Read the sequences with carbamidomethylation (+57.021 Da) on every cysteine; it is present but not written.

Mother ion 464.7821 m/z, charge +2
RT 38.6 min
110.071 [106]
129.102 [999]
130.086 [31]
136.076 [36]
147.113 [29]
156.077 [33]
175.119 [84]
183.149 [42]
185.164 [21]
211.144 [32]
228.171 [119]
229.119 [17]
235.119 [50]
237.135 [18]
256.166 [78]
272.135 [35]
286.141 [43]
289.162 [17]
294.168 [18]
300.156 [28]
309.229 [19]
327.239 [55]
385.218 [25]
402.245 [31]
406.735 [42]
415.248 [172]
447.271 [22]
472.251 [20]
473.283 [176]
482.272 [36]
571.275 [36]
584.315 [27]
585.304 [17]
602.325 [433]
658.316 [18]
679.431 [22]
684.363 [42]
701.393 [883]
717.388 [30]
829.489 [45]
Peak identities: y1+ +R = 175.119, y2+ +N = 289.162, y3+ +L = 402.245, y4+ +A = 473.283, y5+ +E = 602.325, y6+ +V = 701.393, y7+ +K = 829.489, y7++ = 415.248, b2+ +VK = 228.171, b3+ +V = 327.239, y2-NH3+ = 272.135, y3-NH3+ = 385.218, y5-H2O+ = 584.315, y5-NH3+ = 585.304, y6-NH3+ = 684.363, y7-NH3++ = 406.735, b2-NH3+ = 211.144, b3-H2O+ = 309.229, internal VE = 229.119, internal VEA = 300.156
Assignment: VKVEALNR (prob. 99%)
Elemental formula: C40H73N13O12; Matched intensity: 58%; Measured neutral mass: 927.550 Da; Residues whose order the peaks leave open: none

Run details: Enzymatic digestion was performed using trypsin. Recorded with HCD fragmentation (instrument: Orbitrap Exploris 480).